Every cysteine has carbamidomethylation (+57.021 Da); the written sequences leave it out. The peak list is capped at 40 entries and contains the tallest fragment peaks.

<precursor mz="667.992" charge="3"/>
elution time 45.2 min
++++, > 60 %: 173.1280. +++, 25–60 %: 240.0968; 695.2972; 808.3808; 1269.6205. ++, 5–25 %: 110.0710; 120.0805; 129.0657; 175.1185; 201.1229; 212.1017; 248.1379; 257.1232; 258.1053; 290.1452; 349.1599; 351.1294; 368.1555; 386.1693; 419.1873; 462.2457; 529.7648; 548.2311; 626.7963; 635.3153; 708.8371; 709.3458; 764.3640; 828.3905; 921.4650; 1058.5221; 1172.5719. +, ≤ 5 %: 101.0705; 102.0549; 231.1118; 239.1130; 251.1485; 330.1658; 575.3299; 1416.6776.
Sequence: SLEQQFPNHLLFEEDR 0.99
Modifications: none | Elemental formula: C89H132N24O29 | Monoisotopic mass: 2000.9592 Da | Intensity explained: 88% | Cleavages seen: 13 of 15 | Residues whose order the peaks leave open: S1-L2
Annotation:
  101.07 Q immonium
  102.05 E immonium
  110.07 H immonium
  120.08 F immonium
  173.13 a2
  175.12 y1
  201.12 b2
  212.10 PN internal
  240.10 EQ-H2O internal
  251.15 HL internal
  257.12 QQ internal
  258.11 EQ internal
  290.15 y2
  330.17 b3
  349.16 PNH internal
  419.19 y3
  462.25 PNHL internal
  529.76 y8++
  548.23 y4
  575.33 PNHLL internal
  626.80 y10-NH3++
  635.32 y10++
  695.30 y5
  764.36 y12-NH3++
  808.38 y6
  828.39 y13-NH3++
  921.47 y7
  1058.52 y8
  1172.57 y9
  1269.62 y10
  1416.68 y11

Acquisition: Sample conditions: run type: standard. Fragment ions were generated by HCD. No biological sample was used; the peptides were synthesised.